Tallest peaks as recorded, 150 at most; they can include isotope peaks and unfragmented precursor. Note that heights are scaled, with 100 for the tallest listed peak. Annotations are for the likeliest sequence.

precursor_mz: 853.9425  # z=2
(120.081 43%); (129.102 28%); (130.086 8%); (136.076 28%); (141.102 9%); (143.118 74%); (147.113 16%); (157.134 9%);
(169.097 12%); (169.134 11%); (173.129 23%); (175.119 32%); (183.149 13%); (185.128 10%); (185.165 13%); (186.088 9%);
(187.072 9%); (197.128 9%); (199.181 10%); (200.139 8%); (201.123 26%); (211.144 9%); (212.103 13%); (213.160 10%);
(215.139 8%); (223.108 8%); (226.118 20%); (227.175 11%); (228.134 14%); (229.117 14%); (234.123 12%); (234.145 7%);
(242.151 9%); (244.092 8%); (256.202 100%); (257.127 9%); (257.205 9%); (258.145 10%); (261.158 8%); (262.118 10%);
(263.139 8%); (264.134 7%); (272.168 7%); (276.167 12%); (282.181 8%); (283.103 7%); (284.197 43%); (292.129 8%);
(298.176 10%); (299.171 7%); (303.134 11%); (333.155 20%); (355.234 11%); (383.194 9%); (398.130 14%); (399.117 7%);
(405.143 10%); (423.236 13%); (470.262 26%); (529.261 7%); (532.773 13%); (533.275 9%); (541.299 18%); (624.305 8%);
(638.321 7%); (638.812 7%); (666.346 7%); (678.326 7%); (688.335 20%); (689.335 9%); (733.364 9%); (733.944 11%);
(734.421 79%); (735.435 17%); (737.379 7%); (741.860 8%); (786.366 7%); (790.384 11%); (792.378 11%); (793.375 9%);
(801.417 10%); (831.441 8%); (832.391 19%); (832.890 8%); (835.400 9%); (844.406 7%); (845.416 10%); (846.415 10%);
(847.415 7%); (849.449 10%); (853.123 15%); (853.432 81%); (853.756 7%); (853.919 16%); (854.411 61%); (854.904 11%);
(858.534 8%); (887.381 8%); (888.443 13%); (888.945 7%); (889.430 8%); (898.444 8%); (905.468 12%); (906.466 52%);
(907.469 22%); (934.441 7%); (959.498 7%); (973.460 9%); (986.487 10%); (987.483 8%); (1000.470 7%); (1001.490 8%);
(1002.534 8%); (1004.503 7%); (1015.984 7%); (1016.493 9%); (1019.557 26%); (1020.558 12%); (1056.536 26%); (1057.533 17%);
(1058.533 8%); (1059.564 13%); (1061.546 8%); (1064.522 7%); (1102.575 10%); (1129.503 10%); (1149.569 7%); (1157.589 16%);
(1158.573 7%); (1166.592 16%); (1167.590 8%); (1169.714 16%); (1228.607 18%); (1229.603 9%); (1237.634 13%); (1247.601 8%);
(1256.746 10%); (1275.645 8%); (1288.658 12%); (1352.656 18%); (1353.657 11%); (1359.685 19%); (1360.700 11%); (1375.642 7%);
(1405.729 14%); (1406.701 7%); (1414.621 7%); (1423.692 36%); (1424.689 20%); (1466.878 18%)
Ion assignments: 175.12 y1, 276.17 y2, 423.24 y3, 734.42 y6, 849.45 y7, 906.47 y8, 1019.56 y9, 1166.59 y10, 1237.63 y11, 1352.66 y12, 1423.69 y13, 284.20 b2, 355.23 b3, 470.26 b4, 541.30 b5, 688.34 b6, 801.42 b7, 973.46 b9, 831.44 y7-H2O, 1002.53 y9-NH3, 1149.57 y10-NH3, 1288.66 y12-CH4SO, 1359.69 y13-CH4SO, 143.12 a1, 256.20 a2, 157.13 internal LA-CO, 185.13 internal LA, 187.07 internal AD, 197.13 internal TL-H2O, 215.14 internal TL, 261.16 internal LF, 383.19 internal LGDP, 405.14 internal ADAM(+15.99), 120.08 Imm-F, 257.21 a2 13C, 689.34 b6 13C, 907.47 y8 13C, 1020.56 y9 13C, 1167.59 y10 13C, 1353.66 y12 13C, 1360.70 y13-CH4SO 13C, 1424.69 y13 13C
Leading candidate: (+57.02)-LLADAM(+15.99)LGDPTLFTR
How sure: 0.55
Could also be: none
Measured neutral mass: 1705.870 Da

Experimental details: Enzyme: trypsin. MS instrument: Q Exactive | fragmentation: HCD.